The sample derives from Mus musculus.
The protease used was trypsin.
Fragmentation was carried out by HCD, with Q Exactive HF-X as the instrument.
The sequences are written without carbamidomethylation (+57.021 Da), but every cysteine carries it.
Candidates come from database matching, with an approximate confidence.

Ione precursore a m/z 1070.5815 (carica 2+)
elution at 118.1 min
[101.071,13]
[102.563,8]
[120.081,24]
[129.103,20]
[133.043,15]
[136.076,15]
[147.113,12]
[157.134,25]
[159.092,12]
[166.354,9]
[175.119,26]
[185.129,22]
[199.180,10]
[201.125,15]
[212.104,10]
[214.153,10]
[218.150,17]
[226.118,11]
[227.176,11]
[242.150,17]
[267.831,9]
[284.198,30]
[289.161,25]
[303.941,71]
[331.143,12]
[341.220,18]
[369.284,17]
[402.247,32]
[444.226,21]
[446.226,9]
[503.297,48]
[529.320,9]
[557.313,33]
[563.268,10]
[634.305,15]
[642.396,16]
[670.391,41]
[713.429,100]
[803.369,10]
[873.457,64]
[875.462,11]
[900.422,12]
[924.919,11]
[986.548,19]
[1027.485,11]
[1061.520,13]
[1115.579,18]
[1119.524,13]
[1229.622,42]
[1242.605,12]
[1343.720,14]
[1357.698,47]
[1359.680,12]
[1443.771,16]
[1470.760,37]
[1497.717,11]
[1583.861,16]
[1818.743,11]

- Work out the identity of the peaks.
  imm(Q)	101.07
imm(C(cam))	133.04
y1	175.12
a2	199.18
b2	227.18
internal-LQ	242.15
b3	284.20
y2	289.16
internal-GLC	331.14
y3	402.25
internal-LGLC	444.23
y4	503.30
a5	529.32
b5	557.31
b6	670.39
y6	713.43
y7	873.46
y8	986.55
y9	1115.58
y10	1229.62
y11	1357.70
y12	1470.76
y13	1583.86

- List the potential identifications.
  ILGLCLLQNELCPITLNR (98%)

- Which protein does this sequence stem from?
  E3 ubiquitin-protein ligase UBR5 (Ubr5, Q80TP3), residues 2528 to 2545.